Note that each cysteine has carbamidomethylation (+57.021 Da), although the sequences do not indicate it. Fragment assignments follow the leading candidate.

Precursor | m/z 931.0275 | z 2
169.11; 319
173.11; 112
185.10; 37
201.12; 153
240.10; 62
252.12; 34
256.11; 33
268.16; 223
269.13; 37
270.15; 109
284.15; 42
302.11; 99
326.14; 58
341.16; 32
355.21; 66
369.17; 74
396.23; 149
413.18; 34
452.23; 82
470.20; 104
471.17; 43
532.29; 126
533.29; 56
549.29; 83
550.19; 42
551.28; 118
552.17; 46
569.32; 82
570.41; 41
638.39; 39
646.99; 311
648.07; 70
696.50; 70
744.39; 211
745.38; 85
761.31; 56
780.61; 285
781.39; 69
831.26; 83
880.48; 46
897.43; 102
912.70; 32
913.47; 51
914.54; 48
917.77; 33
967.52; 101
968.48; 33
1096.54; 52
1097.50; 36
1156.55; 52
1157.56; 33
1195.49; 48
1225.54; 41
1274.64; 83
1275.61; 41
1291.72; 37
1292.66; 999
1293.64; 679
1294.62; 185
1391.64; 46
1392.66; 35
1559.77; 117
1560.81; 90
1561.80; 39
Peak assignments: 396.23 (y4), 532.29 (y5), 744.39 (y7), 880.48 (y8), 967.52 (y9), 1096.54 (y10), 549.29 (y10++), 1195.49 (y11), 1292.66 (y12), 646.99 (y12++), 1391.64 (y13), 696.50 (y13++), 1559.77 (y15), 780.61 (y15++), 831.26 (y16++), 201.12 (b2), 302.11 (b3), 470.20 (b5), 569.32 (b6), 1274.64 (y12-H2O), 284.15 (b3-H2O), 452.23 (b5-H2O), 551.28 (b6-H2O), 173.11 (a2), 638.39 (a7), 471.17 (b5 M+1), 533.29 (y5 M+1), 552.17 (b6-H2O M+1), 570.41 (b6 M+1), 745.38 (y7 M+1), 968.48 (y9 M+1), 1097.50 (y10 M+1), 1293.64 (y12 M+1), 1392.66 (y13 M+1), 1560.81 (y15 M+1)
Match: SLTPAVPVESK(+8.01)PDK(+8.01)PSGK(+8.01) (0.99)
Modified residues: a heavy SILAC label on K11, a heavy SILAC label on K14 and a heavy SILAC label on K18
Theoretical neutral mass: 1860.0419 Da
Mass error: -0.8 ppm
Bonds covered: 11 of 17
From protein: Calpastatin (CAST, P20810)
Residues: 133-150
Organism: Homo sapiens
Order not fixed by the main ion series: S1-L2, P4-A5, P12-D13, P15-K18

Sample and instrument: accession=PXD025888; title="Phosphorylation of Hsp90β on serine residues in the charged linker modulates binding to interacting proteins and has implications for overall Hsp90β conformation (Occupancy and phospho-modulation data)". Species sampled: Homo sapiens. The mass spectrometer used for acquisition was Orbitrap Fusion. MS2 resolution: low (0.5 m/z tolerance).